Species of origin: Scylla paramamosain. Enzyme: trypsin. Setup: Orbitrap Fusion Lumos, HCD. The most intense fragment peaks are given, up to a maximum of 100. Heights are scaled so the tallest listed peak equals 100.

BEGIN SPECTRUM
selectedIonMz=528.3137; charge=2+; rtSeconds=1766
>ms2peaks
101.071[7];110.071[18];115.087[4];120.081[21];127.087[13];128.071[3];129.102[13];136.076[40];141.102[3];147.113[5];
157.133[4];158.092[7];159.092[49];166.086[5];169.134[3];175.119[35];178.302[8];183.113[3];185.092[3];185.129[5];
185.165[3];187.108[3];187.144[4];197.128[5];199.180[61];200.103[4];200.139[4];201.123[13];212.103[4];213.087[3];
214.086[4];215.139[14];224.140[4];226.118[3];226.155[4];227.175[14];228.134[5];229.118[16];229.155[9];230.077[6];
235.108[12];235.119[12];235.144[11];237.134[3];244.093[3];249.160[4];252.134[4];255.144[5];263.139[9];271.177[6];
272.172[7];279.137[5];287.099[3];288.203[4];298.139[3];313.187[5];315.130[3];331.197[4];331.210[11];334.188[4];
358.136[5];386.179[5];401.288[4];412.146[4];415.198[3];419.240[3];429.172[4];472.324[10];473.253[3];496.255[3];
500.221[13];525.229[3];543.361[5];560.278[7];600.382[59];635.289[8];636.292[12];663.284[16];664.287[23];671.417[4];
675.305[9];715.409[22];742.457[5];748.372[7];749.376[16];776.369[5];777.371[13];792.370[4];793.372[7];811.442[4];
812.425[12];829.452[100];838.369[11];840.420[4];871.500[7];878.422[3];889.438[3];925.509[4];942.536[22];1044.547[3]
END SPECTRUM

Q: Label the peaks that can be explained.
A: 175.119 = y1; 288.203 = y2; 401.288 = y3; 472.324 = y4; 543.361 = y5; 600.382 = y6; 715.409 = y7; 829.452 = y8; 942.536 = y9; 227.175 = b2; 158.092 = y1-NH3; 271.177 = y2-NH3; 811.442 = y8-H2O; 812.425 = y8-NH3; 925.509 = y9-NH3; 199.180 = a2; 200.103 = int. GAA; 244.093 = int. DGA; 287.099 = int. NDG; 313.187 = int. GAAL; 315.130 = int. DGAA; 358.136 = int. NDGA

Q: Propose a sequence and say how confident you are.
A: IINDGAALLR
Chance of being right: 0.99

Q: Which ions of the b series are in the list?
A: b2.

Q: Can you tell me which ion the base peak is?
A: The identity of the m/z 829.452 peak is y8: the last 8 residues (NDGAALLR), charge 1+.

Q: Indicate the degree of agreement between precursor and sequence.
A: Since the calculated m/z is 528.3140, the error works out to -0.6 ppm.